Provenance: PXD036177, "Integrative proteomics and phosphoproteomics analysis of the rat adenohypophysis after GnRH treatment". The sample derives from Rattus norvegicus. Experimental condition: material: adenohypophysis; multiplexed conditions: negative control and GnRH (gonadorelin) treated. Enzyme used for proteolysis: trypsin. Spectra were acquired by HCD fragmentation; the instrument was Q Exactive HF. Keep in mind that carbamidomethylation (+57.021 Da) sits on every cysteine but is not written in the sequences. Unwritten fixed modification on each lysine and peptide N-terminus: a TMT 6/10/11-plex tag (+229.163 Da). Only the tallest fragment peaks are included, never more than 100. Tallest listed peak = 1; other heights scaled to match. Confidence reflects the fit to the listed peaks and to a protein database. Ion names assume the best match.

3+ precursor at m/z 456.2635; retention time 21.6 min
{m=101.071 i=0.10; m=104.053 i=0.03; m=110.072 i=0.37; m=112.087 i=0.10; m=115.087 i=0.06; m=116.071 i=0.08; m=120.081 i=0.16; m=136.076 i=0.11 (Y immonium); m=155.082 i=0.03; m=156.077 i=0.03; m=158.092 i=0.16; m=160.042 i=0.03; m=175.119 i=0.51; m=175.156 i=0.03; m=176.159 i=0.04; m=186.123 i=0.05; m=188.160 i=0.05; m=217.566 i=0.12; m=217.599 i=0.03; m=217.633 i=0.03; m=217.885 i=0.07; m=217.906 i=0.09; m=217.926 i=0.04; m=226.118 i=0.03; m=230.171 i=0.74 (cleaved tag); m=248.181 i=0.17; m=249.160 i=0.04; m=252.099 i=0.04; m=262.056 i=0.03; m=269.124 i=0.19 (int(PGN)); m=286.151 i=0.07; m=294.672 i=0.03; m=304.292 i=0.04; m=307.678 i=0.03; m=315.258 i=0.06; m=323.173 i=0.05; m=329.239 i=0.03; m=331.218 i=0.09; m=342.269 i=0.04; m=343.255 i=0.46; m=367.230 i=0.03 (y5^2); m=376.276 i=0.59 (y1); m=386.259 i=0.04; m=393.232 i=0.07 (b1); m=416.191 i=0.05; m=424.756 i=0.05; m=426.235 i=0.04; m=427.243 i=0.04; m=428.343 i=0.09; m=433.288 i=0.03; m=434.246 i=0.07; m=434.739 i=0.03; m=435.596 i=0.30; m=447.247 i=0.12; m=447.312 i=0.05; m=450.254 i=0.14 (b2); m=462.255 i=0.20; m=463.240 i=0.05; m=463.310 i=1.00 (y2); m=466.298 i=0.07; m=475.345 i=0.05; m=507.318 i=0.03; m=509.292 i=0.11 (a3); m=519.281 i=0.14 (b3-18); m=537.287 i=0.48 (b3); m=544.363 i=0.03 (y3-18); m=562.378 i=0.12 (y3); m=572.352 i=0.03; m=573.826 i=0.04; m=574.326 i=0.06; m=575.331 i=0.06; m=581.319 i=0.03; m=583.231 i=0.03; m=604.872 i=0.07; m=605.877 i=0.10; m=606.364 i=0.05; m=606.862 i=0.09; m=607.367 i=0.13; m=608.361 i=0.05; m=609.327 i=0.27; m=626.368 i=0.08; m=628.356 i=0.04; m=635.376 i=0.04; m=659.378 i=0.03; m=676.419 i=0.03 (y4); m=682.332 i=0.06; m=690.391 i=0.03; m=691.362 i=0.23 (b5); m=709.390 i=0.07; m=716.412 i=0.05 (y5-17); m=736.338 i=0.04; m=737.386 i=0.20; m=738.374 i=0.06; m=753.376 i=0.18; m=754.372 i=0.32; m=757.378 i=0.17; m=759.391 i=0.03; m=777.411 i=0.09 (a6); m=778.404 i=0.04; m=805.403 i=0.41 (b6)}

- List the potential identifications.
  YGSPGNVSK
Confidence: almost certain

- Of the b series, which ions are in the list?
  b1, b2, b3, b5 and b6.

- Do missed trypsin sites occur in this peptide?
  No.

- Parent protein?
  Importin 7 (Predicted), isoform CRA_c (Ipo7, A6I801), residues 275 to 283; number of other genes with the same peptide: 1.

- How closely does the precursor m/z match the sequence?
  The deviation from the calculated m/z of 456.2625 is +2.1 ppm.